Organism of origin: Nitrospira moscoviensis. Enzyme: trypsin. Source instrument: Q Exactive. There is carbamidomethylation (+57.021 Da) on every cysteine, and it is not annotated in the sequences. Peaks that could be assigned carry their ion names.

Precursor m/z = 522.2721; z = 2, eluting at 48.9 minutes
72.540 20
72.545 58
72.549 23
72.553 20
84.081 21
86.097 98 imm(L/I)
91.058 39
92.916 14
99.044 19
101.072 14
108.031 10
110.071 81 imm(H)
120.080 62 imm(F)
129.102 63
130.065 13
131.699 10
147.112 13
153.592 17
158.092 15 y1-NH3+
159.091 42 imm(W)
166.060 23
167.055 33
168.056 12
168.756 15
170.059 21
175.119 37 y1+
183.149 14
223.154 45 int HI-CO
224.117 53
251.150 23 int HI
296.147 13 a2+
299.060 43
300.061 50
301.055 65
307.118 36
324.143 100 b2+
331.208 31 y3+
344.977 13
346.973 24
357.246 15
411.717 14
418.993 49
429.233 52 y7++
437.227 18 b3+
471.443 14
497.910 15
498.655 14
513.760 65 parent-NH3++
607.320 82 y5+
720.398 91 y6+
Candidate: WHIFEGVR
Confidence: very strong
Monoisotopic mass: 1042.5348 Da | Mass error: -5.0 ppm | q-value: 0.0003 | Protein: Putative Efflux transporter, membrane fusion protein (NITMOv2_4292, A0A0K2GIH5) | Organism: Nitrospira moscoviensis